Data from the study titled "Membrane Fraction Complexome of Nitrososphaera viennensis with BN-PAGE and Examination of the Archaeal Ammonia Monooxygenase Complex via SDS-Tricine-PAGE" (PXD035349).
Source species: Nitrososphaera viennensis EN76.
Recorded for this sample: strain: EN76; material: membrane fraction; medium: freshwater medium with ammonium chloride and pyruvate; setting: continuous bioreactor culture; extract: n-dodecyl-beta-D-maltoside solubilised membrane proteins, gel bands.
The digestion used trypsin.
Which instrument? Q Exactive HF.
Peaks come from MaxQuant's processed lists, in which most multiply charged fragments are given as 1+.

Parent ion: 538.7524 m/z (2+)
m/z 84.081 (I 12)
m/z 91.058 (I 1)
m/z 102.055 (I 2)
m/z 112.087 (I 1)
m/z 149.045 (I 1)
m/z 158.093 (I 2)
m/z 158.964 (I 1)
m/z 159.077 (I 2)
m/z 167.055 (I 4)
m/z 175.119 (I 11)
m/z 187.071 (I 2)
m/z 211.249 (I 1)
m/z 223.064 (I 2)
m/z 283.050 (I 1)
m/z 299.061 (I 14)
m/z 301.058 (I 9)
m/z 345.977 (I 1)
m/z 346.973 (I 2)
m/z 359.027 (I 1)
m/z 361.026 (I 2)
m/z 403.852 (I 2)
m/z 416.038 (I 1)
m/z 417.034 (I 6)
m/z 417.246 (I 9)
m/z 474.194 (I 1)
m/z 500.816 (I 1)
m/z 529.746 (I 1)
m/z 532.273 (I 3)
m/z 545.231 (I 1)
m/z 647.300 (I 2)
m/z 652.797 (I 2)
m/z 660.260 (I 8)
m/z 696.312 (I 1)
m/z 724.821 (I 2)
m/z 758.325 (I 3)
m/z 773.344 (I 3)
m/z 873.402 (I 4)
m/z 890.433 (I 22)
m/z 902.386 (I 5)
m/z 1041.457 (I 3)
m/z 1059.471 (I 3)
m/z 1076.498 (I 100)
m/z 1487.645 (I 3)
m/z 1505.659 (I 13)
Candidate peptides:
  GESRDDIER, probability 99%
Modified residues: none
Theoretical neutral mass: 1075.4894 Da
Backbone bonds with an ion: 6 of 8
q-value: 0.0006
Species: Nitrososphaera viennensis
Observed mass: 1075.490 Da
Termini: one end was not made by the enzyme
Order not fixed by the main ion series: G1-E2, S3-R4
Annotation: 102.055 is E immonium, 112.087 is R-NH3 immonium, 158.093 is y1-NH3, 159.077 is a2, 175.119 is y1, 187.071 is b2, 417.246 is y3, 474.194 is int SRDD, 529.746 is precursor-H2O++, 532.273 is y4, 545.231 is b5, 647.300 is y5, 660.260 is b6, 773.344 is b7, 873.402 is y7-NH3, 890.433 is y7, 902.386 is b8, 1076.498 is precursor